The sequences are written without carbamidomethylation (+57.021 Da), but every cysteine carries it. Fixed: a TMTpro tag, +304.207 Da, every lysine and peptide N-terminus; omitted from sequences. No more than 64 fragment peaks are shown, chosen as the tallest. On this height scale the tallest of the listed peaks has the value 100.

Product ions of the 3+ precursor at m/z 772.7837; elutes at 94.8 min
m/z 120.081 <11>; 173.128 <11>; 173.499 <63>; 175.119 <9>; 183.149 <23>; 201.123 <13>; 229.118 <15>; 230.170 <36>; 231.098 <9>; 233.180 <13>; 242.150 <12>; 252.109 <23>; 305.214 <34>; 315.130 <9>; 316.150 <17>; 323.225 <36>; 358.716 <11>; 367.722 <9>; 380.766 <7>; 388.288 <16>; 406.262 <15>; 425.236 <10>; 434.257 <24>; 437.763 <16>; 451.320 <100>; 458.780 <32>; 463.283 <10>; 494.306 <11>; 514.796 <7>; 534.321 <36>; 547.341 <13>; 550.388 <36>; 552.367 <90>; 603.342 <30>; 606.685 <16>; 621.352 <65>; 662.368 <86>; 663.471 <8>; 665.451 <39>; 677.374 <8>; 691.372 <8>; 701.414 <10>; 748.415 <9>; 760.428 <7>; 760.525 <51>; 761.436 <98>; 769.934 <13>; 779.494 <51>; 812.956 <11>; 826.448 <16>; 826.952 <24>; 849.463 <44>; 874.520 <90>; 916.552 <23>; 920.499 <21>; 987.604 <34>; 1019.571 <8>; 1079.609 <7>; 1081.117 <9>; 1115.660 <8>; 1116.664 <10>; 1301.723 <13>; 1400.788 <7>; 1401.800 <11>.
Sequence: ELDVIIQEGVHNITK
ID confidence: very high, 99%
Molecular formula: C91[13C]14H176N22[15N]4O31 | Precursor error: -2.3 ppm | Explained intensity: 56% | Bonds covered: 13 of 14 | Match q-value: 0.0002 | Taxon: Rattus norvegicus | Neutral mass: 2315.329 Da
Fragment assignments: 451.320 y1, 761.436 b4, 552.367 y2, 874.520 b5, 662.368 b3, 779.494 y4, 665.451 y3, 305.214 cleaved tag, 987.604 b6, 458.780 y5^2, 434.257 b1, 826.952 b12^2 13C, 252.109 internal HN, 916.552 y5, 826.448 b12^2, 406.262 a1, 229.118 internal LD, 547.341 b2, 201.123 internal LD-CO, 1301.723 b9, 242.150 internal IQ, 1401.800 b10 13C, 1116.664 b7 13C, 315.130 internal QEG, 1115.660 b7, 1400.788 b10, 760.428 b11-H2O^2

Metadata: Sampled organism(s): Rattus norvegicus. Recorded for this sample: material: whole brain. The enzyme used for digestion was trypsin. Spectra were recorded on Orbitrap Fusion using HCD fragmentation.